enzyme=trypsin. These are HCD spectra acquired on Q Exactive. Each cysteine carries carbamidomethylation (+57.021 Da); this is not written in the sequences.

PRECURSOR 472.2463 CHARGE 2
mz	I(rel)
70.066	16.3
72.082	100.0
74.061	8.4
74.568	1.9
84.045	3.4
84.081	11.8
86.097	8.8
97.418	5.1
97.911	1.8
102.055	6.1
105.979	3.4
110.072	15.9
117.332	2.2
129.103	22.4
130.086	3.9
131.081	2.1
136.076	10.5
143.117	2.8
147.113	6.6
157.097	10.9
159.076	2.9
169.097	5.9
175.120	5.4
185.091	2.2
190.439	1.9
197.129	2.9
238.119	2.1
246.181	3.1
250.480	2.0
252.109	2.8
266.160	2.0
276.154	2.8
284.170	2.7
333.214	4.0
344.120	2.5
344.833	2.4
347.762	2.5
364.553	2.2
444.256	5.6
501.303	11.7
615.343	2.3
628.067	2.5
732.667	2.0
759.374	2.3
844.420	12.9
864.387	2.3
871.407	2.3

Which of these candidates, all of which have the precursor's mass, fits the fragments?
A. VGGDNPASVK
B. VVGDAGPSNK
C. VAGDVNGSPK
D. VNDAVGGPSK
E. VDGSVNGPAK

VGGDNPASVK, listed as A. The b and y ion matches total 7 for A, 2 for B, 2 for C, 3 for D and 2 for E.

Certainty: very high, 99%
Assigned peaks:
| m/z | ion |
|---|---|
| 70.07 | Imm-P |
| 72.08 | Imm-V |
| 84.08 | Imm-K-NH3 |
| 129.10 | a2 |
| 130.09 | y1-NH3 |
| 131.08 | internal AS-CO |
| 147.11 | y1 |
| 157.10 | b2 |
| 159.08 | internal AS |
| 169.10 | internal PA |
| 246.18 | y2 |
| 333.21 | y3 |
| 344.12 | internal GGDN |
| 501.30 | y5 |
| 615.34 | y6 |
| 844.42 | y9 |